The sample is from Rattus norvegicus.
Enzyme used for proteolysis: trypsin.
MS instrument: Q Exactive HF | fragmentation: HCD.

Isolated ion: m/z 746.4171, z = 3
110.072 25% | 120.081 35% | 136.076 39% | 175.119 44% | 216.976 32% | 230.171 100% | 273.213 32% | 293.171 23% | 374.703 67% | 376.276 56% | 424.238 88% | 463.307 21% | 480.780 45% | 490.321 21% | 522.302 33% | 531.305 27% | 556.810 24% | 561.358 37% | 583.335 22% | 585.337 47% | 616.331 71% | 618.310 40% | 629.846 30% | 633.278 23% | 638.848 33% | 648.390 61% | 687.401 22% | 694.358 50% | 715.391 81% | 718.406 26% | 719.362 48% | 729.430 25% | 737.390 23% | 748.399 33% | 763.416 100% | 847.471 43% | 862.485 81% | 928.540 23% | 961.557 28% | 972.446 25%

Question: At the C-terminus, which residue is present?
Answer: K, that is, lysine.

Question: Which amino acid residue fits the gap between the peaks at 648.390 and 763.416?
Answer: The spacing comes out at 115.026. That corresponds to asparagine (N) with deamidation, residue mass 115.027.

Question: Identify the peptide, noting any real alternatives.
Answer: [TMT6plex]-FAHYVITSQVVN[Deamidated]SANK[TMT6plex] - very high

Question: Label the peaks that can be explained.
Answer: immonium H = 110.072, immonium F = 120.081, immonium Y = 136.076, intact tag = 230.171, b3++ = 293.171, b4++ = 374.703, y1+ = 376.276, b5++ = 424.238, b6++ = 480.780, y2+ = 490.321, b7-H2O++ = 522.302, b7++ = 531.305, y3+ = 561.358, b3+ = 585.337, b9-H2O++ = 629.846, b9++ = 638.848, y4+ = 648.390, b4+ = 748.399, y5+ = 763.416, b5+ = 847.471, y6+ = 862.485, y7+ = 961.557

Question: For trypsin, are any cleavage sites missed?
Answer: Missed cleavages: none.

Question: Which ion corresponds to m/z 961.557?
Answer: m/z 961.557 corresponds to y7+, i.e. the last 7 residues (VVNSANK), charge 1+.

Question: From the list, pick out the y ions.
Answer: y1, y2, y3, y4, y5, y6 and y7.

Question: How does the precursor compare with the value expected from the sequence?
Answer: By calculation the m/z is 746.4159, which means an error of +1.7 ppm.